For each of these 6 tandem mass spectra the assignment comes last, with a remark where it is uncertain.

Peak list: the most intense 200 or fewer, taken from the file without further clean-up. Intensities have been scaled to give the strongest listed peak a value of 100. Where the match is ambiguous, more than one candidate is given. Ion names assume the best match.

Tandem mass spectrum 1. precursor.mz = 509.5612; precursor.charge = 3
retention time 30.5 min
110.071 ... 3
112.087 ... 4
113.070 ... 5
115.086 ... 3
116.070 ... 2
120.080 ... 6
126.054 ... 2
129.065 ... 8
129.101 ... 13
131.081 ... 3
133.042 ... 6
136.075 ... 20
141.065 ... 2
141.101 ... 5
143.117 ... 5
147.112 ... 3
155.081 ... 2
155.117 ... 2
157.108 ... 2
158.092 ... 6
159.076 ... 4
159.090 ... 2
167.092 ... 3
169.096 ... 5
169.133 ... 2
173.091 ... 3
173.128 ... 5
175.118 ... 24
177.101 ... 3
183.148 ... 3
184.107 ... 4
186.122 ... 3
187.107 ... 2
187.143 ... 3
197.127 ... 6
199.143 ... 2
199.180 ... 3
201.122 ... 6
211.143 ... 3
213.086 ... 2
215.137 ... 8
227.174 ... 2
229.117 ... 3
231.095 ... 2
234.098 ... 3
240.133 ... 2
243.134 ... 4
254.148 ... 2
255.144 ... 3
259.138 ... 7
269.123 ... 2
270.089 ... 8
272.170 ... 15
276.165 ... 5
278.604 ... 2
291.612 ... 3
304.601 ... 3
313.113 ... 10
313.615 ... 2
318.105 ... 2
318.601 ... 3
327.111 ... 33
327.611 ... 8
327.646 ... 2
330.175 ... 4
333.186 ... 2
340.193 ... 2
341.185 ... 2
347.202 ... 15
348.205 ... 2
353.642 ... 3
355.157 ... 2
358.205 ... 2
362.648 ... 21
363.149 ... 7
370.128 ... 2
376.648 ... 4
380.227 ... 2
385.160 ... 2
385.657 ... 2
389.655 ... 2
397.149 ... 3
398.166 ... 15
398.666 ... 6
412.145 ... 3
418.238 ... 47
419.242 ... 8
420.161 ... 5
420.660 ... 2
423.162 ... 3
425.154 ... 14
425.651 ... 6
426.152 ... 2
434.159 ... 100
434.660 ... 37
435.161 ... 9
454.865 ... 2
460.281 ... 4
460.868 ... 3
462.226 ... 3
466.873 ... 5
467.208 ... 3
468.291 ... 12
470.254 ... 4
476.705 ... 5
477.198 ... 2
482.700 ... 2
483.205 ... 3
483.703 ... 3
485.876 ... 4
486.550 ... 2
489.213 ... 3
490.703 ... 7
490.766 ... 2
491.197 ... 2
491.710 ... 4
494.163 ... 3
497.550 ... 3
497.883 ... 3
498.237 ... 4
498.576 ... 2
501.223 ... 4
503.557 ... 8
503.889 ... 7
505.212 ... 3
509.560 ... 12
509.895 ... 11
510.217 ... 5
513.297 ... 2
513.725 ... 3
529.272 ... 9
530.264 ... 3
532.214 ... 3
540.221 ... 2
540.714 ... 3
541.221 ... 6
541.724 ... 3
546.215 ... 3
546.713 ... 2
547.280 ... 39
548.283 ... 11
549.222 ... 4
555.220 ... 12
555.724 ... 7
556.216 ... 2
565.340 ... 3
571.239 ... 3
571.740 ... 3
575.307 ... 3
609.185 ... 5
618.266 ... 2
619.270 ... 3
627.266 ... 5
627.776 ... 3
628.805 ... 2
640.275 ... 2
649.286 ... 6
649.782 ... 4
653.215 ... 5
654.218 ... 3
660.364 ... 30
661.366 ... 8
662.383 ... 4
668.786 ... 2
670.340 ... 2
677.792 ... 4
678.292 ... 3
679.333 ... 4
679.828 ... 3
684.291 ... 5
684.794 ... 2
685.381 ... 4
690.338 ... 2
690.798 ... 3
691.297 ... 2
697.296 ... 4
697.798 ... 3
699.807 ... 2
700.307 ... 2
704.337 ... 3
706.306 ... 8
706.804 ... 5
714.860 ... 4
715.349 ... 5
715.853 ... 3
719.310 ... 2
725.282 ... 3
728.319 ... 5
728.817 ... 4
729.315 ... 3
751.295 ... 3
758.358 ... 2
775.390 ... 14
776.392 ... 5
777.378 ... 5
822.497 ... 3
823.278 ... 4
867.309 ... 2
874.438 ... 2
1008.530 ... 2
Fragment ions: none
Peptide: no reliable match

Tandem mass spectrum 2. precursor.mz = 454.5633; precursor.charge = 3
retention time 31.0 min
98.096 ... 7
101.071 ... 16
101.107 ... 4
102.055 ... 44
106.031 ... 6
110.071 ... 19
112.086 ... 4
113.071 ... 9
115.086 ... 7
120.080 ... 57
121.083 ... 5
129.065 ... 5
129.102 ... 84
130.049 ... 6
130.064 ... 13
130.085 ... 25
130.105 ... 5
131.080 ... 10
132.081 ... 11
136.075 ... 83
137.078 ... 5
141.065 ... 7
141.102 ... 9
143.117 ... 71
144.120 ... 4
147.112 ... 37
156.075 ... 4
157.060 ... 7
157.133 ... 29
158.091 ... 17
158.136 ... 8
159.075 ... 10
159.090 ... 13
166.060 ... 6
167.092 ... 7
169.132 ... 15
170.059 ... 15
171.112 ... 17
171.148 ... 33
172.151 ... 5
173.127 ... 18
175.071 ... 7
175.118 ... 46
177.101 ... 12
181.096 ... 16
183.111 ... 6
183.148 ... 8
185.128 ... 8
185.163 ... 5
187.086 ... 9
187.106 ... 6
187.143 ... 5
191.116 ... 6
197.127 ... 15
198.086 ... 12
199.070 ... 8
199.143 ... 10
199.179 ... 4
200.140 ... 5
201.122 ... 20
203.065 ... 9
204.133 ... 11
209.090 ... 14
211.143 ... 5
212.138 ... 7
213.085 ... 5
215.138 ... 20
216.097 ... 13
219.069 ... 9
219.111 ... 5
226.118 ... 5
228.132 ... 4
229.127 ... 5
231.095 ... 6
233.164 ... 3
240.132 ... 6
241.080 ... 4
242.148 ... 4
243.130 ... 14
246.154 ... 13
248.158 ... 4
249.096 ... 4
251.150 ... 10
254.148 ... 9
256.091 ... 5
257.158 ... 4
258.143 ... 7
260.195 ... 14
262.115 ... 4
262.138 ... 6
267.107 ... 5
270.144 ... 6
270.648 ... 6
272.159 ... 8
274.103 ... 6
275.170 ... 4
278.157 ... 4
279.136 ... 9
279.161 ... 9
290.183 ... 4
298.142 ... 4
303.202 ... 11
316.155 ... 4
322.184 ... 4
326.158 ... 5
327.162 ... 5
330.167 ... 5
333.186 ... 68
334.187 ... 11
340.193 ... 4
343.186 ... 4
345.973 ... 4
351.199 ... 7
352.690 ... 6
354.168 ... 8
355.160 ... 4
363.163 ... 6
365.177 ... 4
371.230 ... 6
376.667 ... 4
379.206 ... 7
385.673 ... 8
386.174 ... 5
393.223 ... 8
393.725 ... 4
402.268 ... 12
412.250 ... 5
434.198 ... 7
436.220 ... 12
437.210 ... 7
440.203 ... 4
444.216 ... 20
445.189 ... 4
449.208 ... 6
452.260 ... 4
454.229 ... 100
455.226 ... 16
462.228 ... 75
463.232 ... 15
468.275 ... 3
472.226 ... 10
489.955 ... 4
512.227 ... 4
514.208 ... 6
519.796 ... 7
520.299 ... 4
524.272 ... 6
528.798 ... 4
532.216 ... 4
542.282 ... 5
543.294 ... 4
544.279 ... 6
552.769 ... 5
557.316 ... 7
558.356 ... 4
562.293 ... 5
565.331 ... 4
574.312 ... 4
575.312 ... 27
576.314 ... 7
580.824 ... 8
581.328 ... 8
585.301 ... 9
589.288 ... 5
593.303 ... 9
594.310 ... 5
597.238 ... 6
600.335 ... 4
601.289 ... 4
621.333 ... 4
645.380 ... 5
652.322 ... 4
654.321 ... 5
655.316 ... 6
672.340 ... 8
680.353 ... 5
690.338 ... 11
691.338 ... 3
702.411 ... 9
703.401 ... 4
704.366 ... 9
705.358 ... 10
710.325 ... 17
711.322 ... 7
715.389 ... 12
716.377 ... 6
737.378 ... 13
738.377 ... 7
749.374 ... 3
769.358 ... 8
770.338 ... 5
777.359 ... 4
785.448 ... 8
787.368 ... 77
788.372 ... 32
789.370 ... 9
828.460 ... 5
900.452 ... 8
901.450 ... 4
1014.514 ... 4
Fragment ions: 175.12 [y1 +R], 246.15 [y2 +A], 333.19 [y3 +S], 462.23 [y4 +E], 575.31 [y5 +L], 690.34 [y6 +D], 343.19 [b2 +WR], 472.23 [b3 +E], 672.34 [b5 +LS], 787.37 [b6 +D], 900.45 [b7 +L], 158.09 [y1-NH3], 229.13 [y2-NH3], 316.16 [y3-NH3], 444.22 [y4-H2O], 326.16 [b2-NH3], 655.32 [b5-NH3], 769.36 [b6-H2O], 770.34 [b6-NH3], 385.67 [b6-NH3²⁺], 445.19 [int. ELSD], 102.06 [imm E], 112.09 [imm R-NH3], 159.09 [imm W], 334.19 [y3 M+1], 386.17 [b6-NH3²⁺ M+1], 463.23 [y4 M+1], 576.31 [y5 M+1], 691.34 [y6 M+1], 788.37 [b6 M+1], 789.37 [b6 M+2], 901.45 [b7 M+1]
Peptide: WRELSDLESAR
Probability correct: 0.99

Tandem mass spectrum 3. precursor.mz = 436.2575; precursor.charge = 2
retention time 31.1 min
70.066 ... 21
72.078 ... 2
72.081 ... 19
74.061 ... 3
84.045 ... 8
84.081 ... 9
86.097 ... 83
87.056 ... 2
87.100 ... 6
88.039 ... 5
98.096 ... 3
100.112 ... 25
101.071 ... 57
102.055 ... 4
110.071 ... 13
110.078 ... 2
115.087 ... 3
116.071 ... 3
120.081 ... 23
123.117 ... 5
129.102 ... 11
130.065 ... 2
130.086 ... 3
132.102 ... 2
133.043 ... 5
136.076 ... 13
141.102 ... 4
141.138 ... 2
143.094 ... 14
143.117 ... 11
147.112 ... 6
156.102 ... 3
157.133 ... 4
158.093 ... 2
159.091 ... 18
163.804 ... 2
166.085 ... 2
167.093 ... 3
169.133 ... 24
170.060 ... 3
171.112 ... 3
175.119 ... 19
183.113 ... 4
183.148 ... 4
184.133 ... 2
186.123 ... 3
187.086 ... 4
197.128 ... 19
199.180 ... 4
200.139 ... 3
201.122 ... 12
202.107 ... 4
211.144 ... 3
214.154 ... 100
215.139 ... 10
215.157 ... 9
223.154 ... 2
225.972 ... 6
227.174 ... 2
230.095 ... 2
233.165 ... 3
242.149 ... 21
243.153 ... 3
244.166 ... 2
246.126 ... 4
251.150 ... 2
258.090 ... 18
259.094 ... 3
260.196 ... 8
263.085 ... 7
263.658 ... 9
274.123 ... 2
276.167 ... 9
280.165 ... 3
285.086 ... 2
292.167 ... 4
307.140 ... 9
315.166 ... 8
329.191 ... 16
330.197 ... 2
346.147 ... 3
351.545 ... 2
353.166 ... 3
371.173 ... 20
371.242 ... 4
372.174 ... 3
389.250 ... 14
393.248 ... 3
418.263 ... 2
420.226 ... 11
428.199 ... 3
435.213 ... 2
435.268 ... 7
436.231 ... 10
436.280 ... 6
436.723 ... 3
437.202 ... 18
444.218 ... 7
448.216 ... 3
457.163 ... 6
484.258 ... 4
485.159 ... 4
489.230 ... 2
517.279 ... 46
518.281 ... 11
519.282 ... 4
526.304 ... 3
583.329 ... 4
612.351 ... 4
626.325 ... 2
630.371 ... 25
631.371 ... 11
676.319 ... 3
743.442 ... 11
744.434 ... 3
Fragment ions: 147.11 [y1 +K], 260.20 [y2 +I], 420.23 [y3 +C[Carbamidomethyl]], 517.28 [y4 +P], 743.44 [y6 +IL], 242.15 [b2 +QI], 129.10 [y1-H2O], 130.09 [y1-NH3], 101.07 [a1], 214.15 [a2], 183.15 [int. LP-CO], 199.18 [int. IL-CO], 211.14 [int. LP], 227.17 [int. IL], 230.10 [int. PC[Carbamidomethyl]-CO], 246.13 [int. C[Carbamidomethyl]I-CO], 258.09 [int. PC[Carbamidomethyl]], 274.12 [int. C[Carbamidomethyl]I], 371.17 [int. LPC[Carbamidomethyl]], 484.26 [int. ILPC[Carbamidomethyl]], 70.07 [imm P], 84.05 [imm Q-NH3], 84.08 [imm K-NH3], 86.10 [imm L/I], 133.04 [imm C(cam)], 87.10 [imm L/I M+1], 215.16 [a2 M+1], 243.15 [b2 M+1], 259.09 [int. PC[Carbamidomethyl] M+1], 372.17 [int. LPC[Carbamidomethyl] M+1], 518.28 [y4 M+1], 519.28 [y4 M+2]
Peptide: QILPC[Carbamidomethyl]IK
Probability correct: 0.90

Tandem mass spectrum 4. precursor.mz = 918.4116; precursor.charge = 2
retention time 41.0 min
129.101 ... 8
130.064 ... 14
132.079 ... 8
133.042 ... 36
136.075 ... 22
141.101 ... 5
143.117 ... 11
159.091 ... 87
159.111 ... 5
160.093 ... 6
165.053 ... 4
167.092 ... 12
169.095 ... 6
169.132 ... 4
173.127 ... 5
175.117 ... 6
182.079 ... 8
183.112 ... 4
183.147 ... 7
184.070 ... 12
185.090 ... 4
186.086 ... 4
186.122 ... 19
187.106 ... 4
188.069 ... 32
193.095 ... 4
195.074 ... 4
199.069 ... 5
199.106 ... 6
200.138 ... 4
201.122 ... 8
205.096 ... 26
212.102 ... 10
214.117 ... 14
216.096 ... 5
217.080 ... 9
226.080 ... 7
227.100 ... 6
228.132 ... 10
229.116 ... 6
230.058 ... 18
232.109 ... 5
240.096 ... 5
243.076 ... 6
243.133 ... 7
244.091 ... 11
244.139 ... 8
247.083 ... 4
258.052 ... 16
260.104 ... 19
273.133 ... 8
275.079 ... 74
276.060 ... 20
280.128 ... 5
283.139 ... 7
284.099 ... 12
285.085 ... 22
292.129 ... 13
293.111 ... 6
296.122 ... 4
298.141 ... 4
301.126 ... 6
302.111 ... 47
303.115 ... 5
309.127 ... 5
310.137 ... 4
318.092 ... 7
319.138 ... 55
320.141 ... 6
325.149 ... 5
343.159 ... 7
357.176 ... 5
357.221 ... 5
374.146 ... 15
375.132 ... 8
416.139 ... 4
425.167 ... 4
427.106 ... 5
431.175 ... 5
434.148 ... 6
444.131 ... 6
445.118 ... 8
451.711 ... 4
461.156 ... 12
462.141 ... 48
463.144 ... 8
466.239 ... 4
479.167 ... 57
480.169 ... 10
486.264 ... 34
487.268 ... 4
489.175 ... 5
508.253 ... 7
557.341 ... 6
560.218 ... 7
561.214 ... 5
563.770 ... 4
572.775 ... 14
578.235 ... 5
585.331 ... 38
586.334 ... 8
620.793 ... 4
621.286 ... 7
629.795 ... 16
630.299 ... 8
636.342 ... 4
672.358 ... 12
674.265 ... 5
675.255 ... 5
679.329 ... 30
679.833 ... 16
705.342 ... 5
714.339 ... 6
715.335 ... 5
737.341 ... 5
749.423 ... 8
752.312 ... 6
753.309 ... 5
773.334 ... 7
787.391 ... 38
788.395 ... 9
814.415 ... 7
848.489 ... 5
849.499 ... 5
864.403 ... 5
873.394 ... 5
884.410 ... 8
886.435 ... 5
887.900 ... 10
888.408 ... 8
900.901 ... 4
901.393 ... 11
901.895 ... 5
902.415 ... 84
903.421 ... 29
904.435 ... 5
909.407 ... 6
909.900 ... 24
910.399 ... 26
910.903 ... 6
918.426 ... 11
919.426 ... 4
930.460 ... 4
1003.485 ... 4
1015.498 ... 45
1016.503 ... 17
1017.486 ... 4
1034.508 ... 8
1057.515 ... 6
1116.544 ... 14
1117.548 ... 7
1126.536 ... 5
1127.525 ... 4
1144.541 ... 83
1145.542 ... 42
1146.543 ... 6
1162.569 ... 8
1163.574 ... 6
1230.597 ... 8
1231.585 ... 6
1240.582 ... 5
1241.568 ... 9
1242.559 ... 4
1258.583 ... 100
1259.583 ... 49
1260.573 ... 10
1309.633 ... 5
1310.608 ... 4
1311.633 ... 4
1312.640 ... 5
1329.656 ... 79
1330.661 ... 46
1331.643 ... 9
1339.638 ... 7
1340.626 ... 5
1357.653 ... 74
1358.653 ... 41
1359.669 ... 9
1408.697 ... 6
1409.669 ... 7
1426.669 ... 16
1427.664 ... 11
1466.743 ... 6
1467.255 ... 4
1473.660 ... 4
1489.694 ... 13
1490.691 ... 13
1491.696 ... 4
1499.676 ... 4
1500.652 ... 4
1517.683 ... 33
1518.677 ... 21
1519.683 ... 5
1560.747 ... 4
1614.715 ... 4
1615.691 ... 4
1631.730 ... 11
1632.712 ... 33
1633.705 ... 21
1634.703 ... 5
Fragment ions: 205.10 [y1 +W], 319.14 [y2 +N], 479.17 [y3 +C[Carbamidomethyl]], 578.24 [y4 +V], 244.14 [b2 +SR], 357.22 [b3 +L], 486.26 [b4 +E], 585.33 [b5 +V], 672.36 [b6 +S], 787.39 [b7 +D], 902.42 [b8 +D], 451.71 [b8²⁺], 1015.50 [b9 +L], 508.25 [b9²⁺], 1144.54 [b10 +E], 572.78 [b10²⁺], 1258.58 [b11 +N], 629.80 [b11²⁺], 1357.65 [b12 +V], 679.33 [b12²⁺], 1517.68 [b13 +C[Carbamidomethyl]], 1631.73 [b14 +N], 301.13 [y2-H2O], 302.11 [y2-NH3], 461.16 [y3-H2O], 462.14 [y3-NH3], 561.21 [y4-NH3], 675.26 [y5-NH3], 884.41 [b8-H2O], 1126.54 [b10-H2O], 1127.53 [b10-NH3], 563.77 [b10-H2O²⁺], 1240.58 [b11-H2O], 1241.57 [b11-NH3], 620.79 [b11-H2O²⁺], 621.29 [b11-NH3²⁺], 1339.64 [b12-H2O], 1499.68 [b13-H2O], 1500.65 [b13-NH3], 1116.54 [a10], 1329.66 [a12], 1489.69 [a13], 909.41 [p-H2O²⁺], 909.90 [p-NH3²⁺], 159.11 [int. VS-CO], 169.10 [int. VS-H2O], 186.12 [int. NV-CO], 187.11 [int. VS], 201.12 [int. EV-CO], 214.12 [int. NV], 216.10 [int. EN-CO], 226.08 [int. EN-H2O], 229.12 [int. EV], 232.11 [int. VC[Carbamidomethyl]-CO], 243.13 [int. LE], 244.09 [int. EN], 247.08 [int. C[Carbamidomethyl]N-CO], 260.10 [int. VC[Carbamidomethyl]], 275.08 [int. C[Carbamidomethyl]N], 318.09 [int. SDD], 325.15 [int. ENV-H2O], 343.16 [int. ENV], 357.18 [int. LEN], 374.15 [int. NVC[Carbamidomethyl]], 431.18 [int. EVSD], 133.04 [imm C(cam)], 159.09 [imm W], 160.09 [imm W M+1], 303.12 [y2-NH3 M+1], 320.14 [y2 M+1], 463.14 [y3-NH3 M+1], 480.17 [y3 M+1], 487.27 [b4 M+1], 586.33 [b5 M+1], 630.30 [b11²⁺ M+1], 679.83 [b12²⁺ M+1], 788.40 [b7 M+1], 903.42 [b8 M+1], 910.40 [p-NH3²⁺ M+1], 910.90 [p-NH3²⁺ M+2], 1016.50 [b9 M+1], 1117.55 [a10 M+1], 1145.54 [b10 M+1], 1146.54 [b10 M+2], 1259.58 [b11 M+1], 1330.66 [a12 M+1], 1358.65 [b12 M+1], 1490.69 [a13 M+1], 1491.70 [a13 M+2], 1518.68 [b13 M+1], 1519.68 [b13 M+2]
Peptide: SRLEVSDDLENVC[Carbamidomethyl]NW
Probability correct: 0.99

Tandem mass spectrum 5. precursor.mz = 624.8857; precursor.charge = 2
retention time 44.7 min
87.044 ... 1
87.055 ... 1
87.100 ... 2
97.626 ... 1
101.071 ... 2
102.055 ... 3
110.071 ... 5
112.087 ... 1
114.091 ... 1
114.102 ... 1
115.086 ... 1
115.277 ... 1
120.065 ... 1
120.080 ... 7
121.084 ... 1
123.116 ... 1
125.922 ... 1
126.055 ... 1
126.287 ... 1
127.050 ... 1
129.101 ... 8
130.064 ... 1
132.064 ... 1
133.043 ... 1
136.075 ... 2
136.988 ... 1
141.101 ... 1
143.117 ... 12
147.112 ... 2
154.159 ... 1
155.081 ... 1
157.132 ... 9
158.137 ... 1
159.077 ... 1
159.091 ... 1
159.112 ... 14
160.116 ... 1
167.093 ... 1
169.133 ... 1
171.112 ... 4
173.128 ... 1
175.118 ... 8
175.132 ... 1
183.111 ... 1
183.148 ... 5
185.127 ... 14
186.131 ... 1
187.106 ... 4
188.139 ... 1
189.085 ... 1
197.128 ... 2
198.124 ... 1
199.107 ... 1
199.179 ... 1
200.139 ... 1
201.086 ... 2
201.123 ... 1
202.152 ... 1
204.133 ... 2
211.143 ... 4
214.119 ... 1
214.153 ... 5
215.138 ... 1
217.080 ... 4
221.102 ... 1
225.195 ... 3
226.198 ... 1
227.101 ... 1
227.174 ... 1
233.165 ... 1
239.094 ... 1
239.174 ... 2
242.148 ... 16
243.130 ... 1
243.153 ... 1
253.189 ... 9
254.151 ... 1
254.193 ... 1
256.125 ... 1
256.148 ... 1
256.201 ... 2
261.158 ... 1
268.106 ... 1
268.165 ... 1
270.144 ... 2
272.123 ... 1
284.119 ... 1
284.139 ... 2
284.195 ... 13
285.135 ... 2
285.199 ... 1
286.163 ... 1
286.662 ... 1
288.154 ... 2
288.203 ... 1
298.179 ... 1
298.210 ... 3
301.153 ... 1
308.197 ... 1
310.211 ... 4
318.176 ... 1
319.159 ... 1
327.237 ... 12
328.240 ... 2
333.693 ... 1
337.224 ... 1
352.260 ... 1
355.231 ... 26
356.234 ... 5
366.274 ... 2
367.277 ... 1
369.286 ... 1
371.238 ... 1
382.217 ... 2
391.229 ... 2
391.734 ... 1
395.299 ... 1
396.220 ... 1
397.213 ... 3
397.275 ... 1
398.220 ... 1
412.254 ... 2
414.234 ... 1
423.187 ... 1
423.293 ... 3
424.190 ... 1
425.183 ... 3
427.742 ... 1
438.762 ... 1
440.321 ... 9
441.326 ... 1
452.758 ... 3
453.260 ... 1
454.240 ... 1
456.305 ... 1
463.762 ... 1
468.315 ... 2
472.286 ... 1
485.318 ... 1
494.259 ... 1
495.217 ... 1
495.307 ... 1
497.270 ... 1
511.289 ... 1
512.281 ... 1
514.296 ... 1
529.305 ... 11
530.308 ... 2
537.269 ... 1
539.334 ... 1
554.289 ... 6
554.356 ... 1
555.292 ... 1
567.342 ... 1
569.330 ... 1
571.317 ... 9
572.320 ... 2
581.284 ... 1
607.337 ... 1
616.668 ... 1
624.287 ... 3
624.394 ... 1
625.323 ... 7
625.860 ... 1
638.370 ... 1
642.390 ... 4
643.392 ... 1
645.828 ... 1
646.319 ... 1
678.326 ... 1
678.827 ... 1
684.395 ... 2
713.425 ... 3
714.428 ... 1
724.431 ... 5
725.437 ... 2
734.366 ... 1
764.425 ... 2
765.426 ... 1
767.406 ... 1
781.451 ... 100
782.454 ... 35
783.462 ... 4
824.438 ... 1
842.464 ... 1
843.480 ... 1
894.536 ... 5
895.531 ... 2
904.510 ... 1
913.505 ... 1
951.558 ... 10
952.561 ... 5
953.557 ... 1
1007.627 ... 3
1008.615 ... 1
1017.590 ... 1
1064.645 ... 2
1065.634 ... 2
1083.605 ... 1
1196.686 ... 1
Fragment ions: 175.12 [y1 +R], 288.20 [y2 +L], 571.32 [y4 +PE[Carbamidomethyl]], 684.40 [y5 +L], 781.45 [y6 +P], 391.23 [y6²⁺], 894.54 [y7 +I], 951.56 [y8 +G], 1064.65 [y9 +L], 185.13 [b2 +LA], 298.21 [b3 +L], 355.23 [b4 +G], 468.32 [b5 +I], 554.29 [y4-NH3], 764.43 [y6-NH3], 438.76 [y7-H2O²⁺], 337.22 [b4-H2O], 157.13 [a2], 327.24 [a4], 440.32 [a5], 143.12 [int. LG-CO], 171.11 [int. LG], 183.15 [int. IP-CO], 211.14 [int. IP], 242.15 [int. ALG], 268.17 [int. GIP], 284.20 [int. LGI], 308.20 [int. PLP], 494.26 [int. PLPE[Carbamidomethyl]], 607.34 [int. PLPE[Carbamidomethyl]L], 112.09 [imm R-NH3], 158.14 [a2 M+1], 186.13 [b2 M+1], 243.15 [int. ALG M+1], 285.20 [int. LGI M+1], 328.24 [a4 M+1], 356.23 [b4 M+1], 391.73 [y6²⁺ M+1], 441.33 [a5 M+1], 555.29 [y4-NH3 M+1], 572.32 [y4 M+1], 765.43 [y6-NH3 M+1], 782.45 [y6 M+1], 783.46 [y6 M+2], 895.53 [y7 M+1], 952.56 [y8 M+1], 953.56 [y8 M+2]
Peptide: LALGIPLPE[Carbamidomethyl]LR
Probability correct: 0.70

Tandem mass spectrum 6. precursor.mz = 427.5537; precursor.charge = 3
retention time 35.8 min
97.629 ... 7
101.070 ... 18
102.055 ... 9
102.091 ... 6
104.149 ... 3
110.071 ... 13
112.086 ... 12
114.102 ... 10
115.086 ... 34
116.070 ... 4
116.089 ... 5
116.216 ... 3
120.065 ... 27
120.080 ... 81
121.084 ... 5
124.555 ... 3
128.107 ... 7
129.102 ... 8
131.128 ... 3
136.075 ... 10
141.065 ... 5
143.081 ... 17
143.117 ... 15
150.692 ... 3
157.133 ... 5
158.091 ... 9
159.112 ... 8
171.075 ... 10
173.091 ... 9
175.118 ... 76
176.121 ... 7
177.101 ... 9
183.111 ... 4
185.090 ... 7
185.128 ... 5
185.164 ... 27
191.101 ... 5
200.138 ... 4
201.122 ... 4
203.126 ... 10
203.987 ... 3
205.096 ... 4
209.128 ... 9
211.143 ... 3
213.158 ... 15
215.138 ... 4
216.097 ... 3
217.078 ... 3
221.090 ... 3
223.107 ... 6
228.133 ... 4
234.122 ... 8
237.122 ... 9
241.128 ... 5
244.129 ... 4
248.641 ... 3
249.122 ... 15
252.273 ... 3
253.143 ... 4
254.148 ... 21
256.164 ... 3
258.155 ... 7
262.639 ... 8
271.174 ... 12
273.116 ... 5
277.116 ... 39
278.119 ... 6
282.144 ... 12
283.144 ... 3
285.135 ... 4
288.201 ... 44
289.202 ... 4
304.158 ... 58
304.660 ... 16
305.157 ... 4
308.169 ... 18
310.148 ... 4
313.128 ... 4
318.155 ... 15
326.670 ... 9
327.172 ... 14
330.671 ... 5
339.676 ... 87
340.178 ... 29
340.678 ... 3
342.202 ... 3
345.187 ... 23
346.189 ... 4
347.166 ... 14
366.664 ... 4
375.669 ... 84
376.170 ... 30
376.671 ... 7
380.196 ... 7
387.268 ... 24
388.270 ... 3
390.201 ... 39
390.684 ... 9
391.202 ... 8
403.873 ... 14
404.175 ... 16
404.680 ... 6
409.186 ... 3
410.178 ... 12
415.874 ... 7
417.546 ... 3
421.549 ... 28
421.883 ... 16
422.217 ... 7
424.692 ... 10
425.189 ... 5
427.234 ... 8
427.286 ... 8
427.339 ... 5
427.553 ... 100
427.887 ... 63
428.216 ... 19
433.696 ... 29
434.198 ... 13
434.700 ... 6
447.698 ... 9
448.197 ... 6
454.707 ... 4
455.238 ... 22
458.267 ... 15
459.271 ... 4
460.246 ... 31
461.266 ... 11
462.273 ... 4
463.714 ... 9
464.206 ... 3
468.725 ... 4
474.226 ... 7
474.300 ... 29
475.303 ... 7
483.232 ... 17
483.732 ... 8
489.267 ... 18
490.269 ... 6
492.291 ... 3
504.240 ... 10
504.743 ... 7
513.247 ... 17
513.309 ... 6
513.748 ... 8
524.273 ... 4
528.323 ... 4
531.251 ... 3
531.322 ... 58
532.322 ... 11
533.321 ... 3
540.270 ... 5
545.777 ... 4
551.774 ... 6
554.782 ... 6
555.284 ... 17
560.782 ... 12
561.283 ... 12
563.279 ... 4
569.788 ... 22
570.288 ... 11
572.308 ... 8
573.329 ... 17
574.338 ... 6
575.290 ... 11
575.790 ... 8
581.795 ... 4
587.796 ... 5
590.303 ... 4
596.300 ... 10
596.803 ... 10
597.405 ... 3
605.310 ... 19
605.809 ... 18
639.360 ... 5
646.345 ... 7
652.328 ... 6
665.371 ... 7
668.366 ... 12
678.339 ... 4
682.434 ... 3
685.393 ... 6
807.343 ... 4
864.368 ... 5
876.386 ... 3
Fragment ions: 175.12 [y1 +R], 288.20 [y2 +L], 387.27 [y3 +V], 474.30 [y4 +S], 531.32 [y5 +G], 646.35 [y6 +D], 463.71 [y8²⁺ +LE[Cation:Ca]], 513.25 [y9²⁺ +V], 569.79 [y10²⁺ +L], 380.20 [y10³⁺], 605.31 [y11²⁺ +A], 403.87 [y11³⁺], 143.08 [b2 +AA], 256.16 [b3 +L], 807.34 [b8], 158.09 [y1-NH3], 271.17 [y2-NH3], 513.31 [y5-H2O], 454.71 [y8-H2O²⁺], 504.24 [y9-H2O²⁺], 560.78 [y10-H2O²⁺], 596.30 [y11-H2O²⁺], 115.09 [a2], 421.55 [p-H2O³⁺], 427.55 [p³⁺], 244.13 [int. GSV], 112.09 [imm R-NH3], 116.09 [a2 M+1], 176.12 [y1 M+1], 289.20 [y2 M+1], 388.27 [y3 M+1], 421.88 [p-H2O³⁺ M+1], 422.22 [p-H2O³⁺ M+2], 427.89 [p³⁺ M+1], 475.30 [y4 M+1], 504.74 [y9-H2O²⁺ M+1], 513.75 [y9²⁺ M+1], 532.32 [y5 M+1], 533.32 [y5 M+2], 561.28 [y10-H2O²⁺ M+1], 570.29 [y10²⁺ M+1], 596.80 [y11-H2O²⁺ M+1], 605.81 [y11²⁺ M+1]
Peptide: AALVLEDGSVLR and a calcium ion in place of two protons (+37.947 Da), position not fixed by the fragments
Probability correct: 0.90

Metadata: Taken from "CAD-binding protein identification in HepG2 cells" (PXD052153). This one is from Homo sapiens. Peptides were generated by digestion with trypsin. Acquired on Q Exactive with HCD.